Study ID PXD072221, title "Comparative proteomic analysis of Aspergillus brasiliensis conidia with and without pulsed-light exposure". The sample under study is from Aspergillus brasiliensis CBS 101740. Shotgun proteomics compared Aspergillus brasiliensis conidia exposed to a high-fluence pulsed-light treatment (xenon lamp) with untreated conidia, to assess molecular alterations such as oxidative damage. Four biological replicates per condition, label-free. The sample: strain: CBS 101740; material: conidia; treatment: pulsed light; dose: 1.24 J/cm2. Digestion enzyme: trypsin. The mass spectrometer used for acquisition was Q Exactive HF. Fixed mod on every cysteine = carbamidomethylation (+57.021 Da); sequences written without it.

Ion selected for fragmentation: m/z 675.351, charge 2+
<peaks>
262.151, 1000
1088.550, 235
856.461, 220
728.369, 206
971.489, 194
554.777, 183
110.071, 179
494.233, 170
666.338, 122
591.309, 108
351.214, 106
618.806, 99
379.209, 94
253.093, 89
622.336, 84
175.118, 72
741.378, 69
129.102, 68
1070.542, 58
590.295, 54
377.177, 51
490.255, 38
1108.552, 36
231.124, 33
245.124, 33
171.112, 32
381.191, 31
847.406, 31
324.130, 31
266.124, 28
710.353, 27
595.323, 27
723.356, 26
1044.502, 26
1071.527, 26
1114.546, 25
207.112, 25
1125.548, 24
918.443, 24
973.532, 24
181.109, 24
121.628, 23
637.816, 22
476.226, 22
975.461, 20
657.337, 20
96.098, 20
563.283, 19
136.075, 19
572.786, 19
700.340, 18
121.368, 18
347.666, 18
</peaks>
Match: LGAHDKHTLDSR
Certainty: near certain, 99%
Modified residues: none
Molecular formula: C56H92N20O19
Monoisotopic mass: 1348.6848 Da
Share of listed intensity explained: 86%
Protein match: Nephrocystin 3-like N-terminal domain-containing protein (ASPBRDRAFT_162737, A0A1L9U5M6)
Residues whose order the peaks leave open: none
Labelled peaks: 110.071 = imm(H) | 171.112 = b2 | 175.118 = y1 | 245.124 = y2-17 | 253.093 = int. HD | 262.151 = y2 | 266.124 = int. GAH | 324.130 = int. AHD | 351.214 = a4 | 377.177 = y3 | 379.209 = b4 | 476.226 = b5-18 | 490.255 = y4 | 494.233 = b5 | 554.777 = y9^2+ | 590.295 = y10^2+ | 591.309 = y5 | 618.806 = y11^2+ | 622.336 = b6 | 666.338 = precursor-18^2+ | 710.353 = y6-18 | 728.369 = y6 | 741.378 = b7-18 | 856.461 = y7 | 971.489 = y8 | 1070.542 = b10-18 | 1071.527 = b10-17 | 1088.550 = b10 | 1108.552 = y9